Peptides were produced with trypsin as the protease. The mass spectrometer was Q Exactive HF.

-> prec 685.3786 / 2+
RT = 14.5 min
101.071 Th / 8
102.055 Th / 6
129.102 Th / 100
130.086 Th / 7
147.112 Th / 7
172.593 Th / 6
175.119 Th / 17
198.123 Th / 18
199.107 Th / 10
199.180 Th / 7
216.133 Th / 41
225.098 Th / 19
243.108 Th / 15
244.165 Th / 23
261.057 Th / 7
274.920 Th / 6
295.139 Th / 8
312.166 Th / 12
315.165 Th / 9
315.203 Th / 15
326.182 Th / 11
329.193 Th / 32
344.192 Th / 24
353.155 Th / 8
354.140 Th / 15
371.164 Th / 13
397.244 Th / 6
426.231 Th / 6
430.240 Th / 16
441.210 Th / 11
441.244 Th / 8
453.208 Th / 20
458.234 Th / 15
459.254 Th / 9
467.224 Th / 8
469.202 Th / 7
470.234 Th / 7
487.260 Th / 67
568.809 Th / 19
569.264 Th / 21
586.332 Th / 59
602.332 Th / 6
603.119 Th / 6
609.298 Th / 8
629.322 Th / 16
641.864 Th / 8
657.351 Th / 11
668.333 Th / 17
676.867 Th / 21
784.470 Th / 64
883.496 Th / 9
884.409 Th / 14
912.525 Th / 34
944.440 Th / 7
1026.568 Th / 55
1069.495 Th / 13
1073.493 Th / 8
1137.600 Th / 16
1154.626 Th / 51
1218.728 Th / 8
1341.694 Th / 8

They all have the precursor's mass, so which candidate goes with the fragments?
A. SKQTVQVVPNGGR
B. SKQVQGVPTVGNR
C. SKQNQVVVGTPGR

Answer: C
The b and y ions that match come to 6 for A, 6 for B and 14 for C.

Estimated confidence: very high
What each peak is:
487.260,y5
784.470,y8
586.332,y6
1026.568,y10
1154.626,y11
216.133,b2
912.525,y9
329.193,y3
344.192,b3
569.264,b5-NH3
676.867,parent-NH3(2+)
568.809,y11-H2O(2+)
198.123,b2-H2O
175.119,y1
668.333,b6-NH3
430.240,y4
1137.600,y11-NH3
243.108,int. QN
458.234,b4
371.164,int. QNQ
312.166,y3-NH3
326.182,b3-H2O
441.210,b4-NH3
199.107,b2-NH3
883.496,b8
101.071,Imm-Q
641.864,y12(2+)
441.244,int. NQVV
470.234,y5-NH3